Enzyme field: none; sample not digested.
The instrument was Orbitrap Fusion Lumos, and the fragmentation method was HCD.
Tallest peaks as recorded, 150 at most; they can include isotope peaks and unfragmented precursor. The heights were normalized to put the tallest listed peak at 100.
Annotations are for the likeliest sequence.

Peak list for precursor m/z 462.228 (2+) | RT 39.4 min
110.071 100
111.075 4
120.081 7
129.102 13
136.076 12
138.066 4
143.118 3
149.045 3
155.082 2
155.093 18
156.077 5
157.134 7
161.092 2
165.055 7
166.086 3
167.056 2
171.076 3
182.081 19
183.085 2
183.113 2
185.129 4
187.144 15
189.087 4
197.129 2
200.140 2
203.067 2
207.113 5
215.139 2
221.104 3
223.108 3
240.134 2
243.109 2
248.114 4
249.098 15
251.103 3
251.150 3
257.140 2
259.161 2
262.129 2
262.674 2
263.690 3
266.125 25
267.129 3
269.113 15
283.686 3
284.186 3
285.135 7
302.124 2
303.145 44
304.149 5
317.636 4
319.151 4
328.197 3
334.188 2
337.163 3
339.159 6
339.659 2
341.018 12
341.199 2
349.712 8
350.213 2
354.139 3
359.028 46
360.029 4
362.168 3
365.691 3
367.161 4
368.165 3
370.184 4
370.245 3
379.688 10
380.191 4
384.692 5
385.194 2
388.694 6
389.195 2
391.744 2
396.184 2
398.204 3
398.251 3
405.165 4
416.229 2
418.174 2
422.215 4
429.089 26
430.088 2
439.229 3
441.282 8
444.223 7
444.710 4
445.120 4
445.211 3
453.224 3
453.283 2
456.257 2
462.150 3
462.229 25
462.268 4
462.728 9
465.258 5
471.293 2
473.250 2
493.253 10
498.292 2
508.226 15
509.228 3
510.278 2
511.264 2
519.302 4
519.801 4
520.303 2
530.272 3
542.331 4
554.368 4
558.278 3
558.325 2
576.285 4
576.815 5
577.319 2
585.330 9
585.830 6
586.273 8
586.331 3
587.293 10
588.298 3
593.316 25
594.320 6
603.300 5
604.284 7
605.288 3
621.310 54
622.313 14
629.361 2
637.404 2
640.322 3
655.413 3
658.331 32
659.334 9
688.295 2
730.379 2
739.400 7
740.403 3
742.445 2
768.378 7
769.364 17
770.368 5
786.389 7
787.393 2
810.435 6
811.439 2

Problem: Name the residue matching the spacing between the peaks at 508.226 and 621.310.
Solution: gap=113.084; residue=leucine or isoleucine (L/I); residue mass=113.084

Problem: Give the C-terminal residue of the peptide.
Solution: F, phenylalanine.

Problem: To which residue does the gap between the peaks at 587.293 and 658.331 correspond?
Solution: The match is alanine (A): gap 71.038, residue mass 71.037.

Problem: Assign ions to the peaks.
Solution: 110.07 imm. H | 111.08 imm. H M+1 | 120.08 imm. F | 166.09 y1 | 243.11 int(AGGG) | 248.11 b2-H2O | 249.10 b2-NH3 | 251.15 int(IH) | 266.13 b2 | 267.13 b2 M+1 | 285.14 y2-H2O | 303.15 y2 | 304.15 y2 M+1 | 319.15 b3-H2O | 337.16 b3 | 379.69 b8^2 | 380.19 b8^2 M+1 | 416.23 y3 | 453.22 parent-H2O^2 | 462.23 parent^2 | 462.73 parent^2 M+1 | 473.25 y4 | 508.23 b6 | 509.23 b6 M+1 | 530.27 y5 | 587.29 y6 | 588.30 y6 M+1 | 593.32 a7 | 594.32 a7 M+1 | 603.30 b7-H2O | 604.28 b7-NH3 | 605.29 b7-NH3 M+1 | 621.31 b7 | 622.31 b7 M+1 | 658.33 y7 | 659.33 y7 M+1 | 769.36 y8-NH3 | 770.37 y8-NH3 M+1 | 786.39 y8 | 787.39 y8 M+1

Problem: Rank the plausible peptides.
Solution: HQAGGGIHF
Certainty: 99%